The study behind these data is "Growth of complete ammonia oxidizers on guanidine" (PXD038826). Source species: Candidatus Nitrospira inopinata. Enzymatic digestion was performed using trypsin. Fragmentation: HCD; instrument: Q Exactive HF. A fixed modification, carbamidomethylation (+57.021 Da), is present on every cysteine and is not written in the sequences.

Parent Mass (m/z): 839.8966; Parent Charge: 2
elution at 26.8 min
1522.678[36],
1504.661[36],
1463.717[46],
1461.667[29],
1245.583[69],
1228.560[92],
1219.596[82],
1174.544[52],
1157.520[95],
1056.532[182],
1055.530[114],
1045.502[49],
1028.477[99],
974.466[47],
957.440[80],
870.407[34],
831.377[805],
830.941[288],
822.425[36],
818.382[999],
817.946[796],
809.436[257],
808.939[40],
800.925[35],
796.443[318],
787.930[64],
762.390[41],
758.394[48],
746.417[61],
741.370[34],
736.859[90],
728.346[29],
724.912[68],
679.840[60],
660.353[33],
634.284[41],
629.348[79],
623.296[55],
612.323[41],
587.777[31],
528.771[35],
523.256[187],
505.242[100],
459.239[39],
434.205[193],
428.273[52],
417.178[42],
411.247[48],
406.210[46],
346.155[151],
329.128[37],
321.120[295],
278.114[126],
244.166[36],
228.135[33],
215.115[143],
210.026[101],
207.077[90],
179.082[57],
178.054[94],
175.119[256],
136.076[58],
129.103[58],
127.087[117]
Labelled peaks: y(1) (175.119); y(3) (428.273); y(5) (629.348); y(6) (758.394); y(8) (974.466); y(9) (1045.502); y(9)^2 (523.256); y(10) (1174.544); y(10)^2 (587.777); y(11) (1245.583); y(11)^2 (623.296); y(12)^2 (679.840); y(13)^2 (736.859); b(1) (207.077); b(2) (321.120); b(3) (434.205); b(4) (505.242); b(5) (634.284); b(13) (1504.661); y(3)-17 (411.247); y(5)-17 (612.323); y(6)-17 (741.370); y(7)-17 (870.407); y(8)-17 (957.440); y(9)-17 (1028.477); y(10)-17 (1157.520); y(11)-17 (1228.560); y(13)-17^2 (728.346); b(3)-17 (417.178); a(1) (179.082); a(3) (406.210); parent-17^2 (831.377); NL internal (228.135); Imm-Y (136.076)
Assignment: [Carbamyl]-YNLAEASEESNPRR (fairly confident, 85%)
Modified residues: carbamylation on the N-terminus
Formula: C68H107N23O27
Theoretical neutral mass: 1677.7707 Da
Intensity explained: 43%
Bond coverage: 10 of 13
Observed mass: 1677.779 Da
Order not shown by the fragments: S7-E8, S10-N11, P12-R13